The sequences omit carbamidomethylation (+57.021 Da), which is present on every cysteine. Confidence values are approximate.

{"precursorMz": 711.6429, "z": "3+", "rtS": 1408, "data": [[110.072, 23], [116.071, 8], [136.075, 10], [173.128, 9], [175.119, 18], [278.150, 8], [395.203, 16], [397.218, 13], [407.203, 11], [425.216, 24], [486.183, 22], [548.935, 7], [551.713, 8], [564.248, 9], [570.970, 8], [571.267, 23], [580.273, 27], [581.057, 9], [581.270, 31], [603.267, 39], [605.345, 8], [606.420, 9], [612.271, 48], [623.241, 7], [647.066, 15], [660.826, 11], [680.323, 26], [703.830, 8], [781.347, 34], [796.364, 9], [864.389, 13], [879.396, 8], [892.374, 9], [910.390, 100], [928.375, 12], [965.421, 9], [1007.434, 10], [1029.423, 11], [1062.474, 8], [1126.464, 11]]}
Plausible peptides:
1. SISHPESGDPPTM(ox)AEGEGYR 0.90
Modified residues: oxidation on M13
Theoretical neutral mass: 2131.9117 Da
Share of listed intensity explained: 73%
Protein: Acyl-coenzyme A thioesterase 11 (Acot11, Q8VHQ9)
Location: 25-44
Neutral mass: 2131.907 Da
Residues the ladder does not order: S1-H4, P5-D9, A14-E15, G16-E17, G18-Y19
Marked peaks: immonium H at 110.072, immonium Y at 136.075, a_2 at 173.128, y_1 at 175.119, y_3 at 395.203, a_4 at 397.218, b_4-H2O at 407.203, b_4 at 425.216, internal PESGD at 486.183, y_5-NH3 at 564.248, y_11-CH4SO²⁺ at 580.273, y_5 at 581.270, b_12²⁺ at 603.267, y_11²⁺ at 612.271, y_7 at 781.347, y_8-CH4SO at 864.389, b_9-H2O at 892.374, b_9 at 910.390, y_8 at 928.375, b_10 at 1007.434, y_9 at 1029.423, y_10 at 1126.464

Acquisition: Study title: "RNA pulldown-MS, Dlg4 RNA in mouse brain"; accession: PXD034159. The sample material stems from Mus musculus. Sample conditions: material: brain lysate; extract: RNA pulldown eluate (biotin elution). The digesting enzyme was trypsin. The spectra were recorded on Q Exactive HF.